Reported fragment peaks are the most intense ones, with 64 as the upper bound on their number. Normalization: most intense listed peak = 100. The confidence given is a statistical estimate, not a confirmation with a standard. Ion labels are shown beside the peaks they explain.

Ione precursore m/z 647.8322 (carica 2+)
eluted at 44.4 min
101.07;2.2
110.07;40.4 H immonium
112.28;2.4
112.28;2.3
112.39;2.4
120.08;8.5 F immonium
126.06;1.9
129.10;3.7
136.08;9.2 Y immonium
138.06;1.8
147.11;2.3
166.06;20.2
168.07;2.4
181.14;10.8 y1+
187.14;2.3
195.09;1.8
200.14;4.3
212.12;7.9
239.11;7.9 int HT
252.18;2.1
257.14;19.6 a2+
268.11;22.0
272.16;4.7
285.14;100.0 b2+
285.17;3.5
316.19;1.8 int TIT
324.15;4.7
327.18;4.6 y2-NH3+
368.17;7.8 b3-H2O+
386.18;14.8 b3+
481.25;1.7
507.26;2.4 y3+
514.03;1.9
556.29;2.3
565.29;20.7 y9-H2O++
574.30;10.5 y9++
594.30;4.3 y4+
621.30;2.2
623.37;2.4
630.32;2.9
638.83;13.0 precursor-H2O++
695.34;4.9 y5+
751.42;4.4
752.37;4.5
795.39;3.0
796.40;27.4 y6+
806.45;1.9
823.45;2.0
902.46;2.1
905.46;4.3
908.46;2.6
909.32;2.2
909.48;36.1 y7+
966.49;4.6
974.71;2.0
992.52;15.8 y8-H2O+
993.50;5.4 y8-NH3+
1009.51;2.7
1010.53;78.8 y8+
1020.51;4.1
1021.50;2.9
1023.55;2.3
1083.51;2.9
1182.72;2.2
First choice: FHTITTSYYR(+6) (prob. 0.99)
PTMs: a heavy SILAC label on R10
Elemental formula: C54[13C]6H85N15O17
Precursor mass error: +3.8 ppm
Matched intensity: 74%
From protein: Ras-related protein Rab-10 (RAB10, P61026)
Residues: 71-80
Taxon: Homo sapiens
Observed mass: 1293.650 Da
Order not shown by the fragments: none

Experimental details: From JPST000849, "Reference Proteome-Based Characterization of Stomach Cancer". The sample was sourced from Homo sapiens. Conditions of this sample: strain: SNU-16; material: cells; health: stomach cancer; fraction: fraction 6. Enzymatic digestion was performed using trypsin. Data were collected with HCD fragmentation on Q Exactive.